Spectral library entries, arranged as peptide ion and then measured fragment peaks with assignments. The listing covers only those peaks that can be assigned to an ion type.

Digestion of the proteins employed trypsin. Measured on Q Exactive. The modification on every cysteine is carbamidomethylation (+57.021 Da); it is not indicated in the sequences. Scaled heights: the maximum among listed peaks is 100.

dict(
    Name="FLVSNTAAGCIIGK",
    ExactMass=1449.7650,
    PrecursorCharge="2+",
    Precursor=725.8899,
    moz=np.array([261.159, 233.165, 120.081, 1091.547, 204.134, 718.387, 317.219, 1190.606, 647.352, 890.487, 129.102, 147.112, 1004.526, 213.160, 185.164, 187.107, 186.123]),
    intensity=np.array([100.0, 93.4, 74.8, 31.0, 27.0, 23.6, 23.5, 21.5, 21.0, 18.0, 11.5, 8.0, 6.8, 6.7, 5.8, 5.8, 5.5]),
    annotation=["b2", "a2", "immonium F", "y11", "y2", "y7", "y3", "y12", "y6", "y9", "y1-H2O", "y1", "y10", "internal LV", "internal LV-CO", "y2-NH3", "y2-H2O"]
)
Confidence in the match: near certain

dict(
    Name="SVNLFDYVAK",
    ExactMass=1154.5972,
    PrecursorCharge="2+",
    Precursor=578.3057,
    moz=np.array([159.113, 187.108, 200.140, 136.076, 742.375, 969.512, 120.081, 129.102, 301.150, 218.150, 480.284, 147.113, 595.308, 228.135, 426.167, 952.481, 855.456, 317.218, 525.232, 263.139]),
    intensity=np.array([100.0, 23.5, 21.7, 20.6, 18.4, 17.6, 15.9, 15.2, 13.2, 12.1, 11.0, 9.6, 9.2, 8.8, 8.6, 7.8, 4.2, 4.1, 2.9, 2.7]),
    annotation=["a2", "b2", "y2-H2O", "immonium Y", "y6", "y8", "immonium F", "y1-H2O", "b3", "y2", "y4", "y1", "y5", "internal NL", "internal FDY", "y8-NH3", "y7", "y3", "internal FDYV", "internal YV"]
)
Confidence in the match: near certain